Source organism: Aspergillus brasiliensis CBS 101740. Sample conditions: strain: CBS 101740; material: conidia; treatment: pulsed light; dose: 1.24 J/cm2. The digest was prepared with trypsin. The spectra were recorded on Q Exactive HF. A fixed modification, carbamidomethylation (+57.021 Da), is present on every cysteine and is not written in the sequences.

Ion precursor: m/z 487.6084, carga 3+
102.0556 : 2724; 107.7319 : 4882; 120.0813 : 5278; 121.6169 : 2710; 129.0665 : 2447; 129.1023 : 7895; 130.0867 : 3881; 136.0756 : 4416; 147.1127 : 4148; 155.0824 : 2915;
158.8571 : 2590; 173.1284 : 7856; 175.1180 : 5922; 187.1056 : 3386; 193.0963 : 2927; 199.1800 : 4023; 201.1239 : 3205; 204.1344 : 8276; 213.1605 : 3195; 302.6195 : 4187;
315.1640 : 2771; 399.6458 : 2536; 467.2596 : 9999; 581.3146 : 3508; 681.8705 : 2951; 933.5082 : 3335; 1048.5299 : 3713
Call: VSIIDSRPLFEGK - high
Elemental formula: C66H109N17O20; Precursor mass error: -0.1 ppm; Explained intensity: 60%; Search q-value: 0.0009; From protein: Translation initiation factor eIF2B subunit delta (ASPBRDRAFT_115105, A0A1L9V087); Location: 360-372; Species: Aspergillus brasiliensis; Observed mass: 1459.803 Da; Residues the ladder does not order: V1-S2, S6-E11
Marked peaks: 467.2596 -> y8²⁺; 204.1344 -> y2; 129.1023 -> y1-H2O; 173.1284 -> SI-CO internal; 120.0813 -> imm. F; 147.1127 -> y1; 130.0867 -> y1-NH3; 1048.5299 -> y9; 581.3146 -> y10²⁺; 187.1056 -> b2; 933.5082 -> y8; 201.1239 -> SI internal; 315.1640 -> y3-H2O; 102.0556 -> imm. E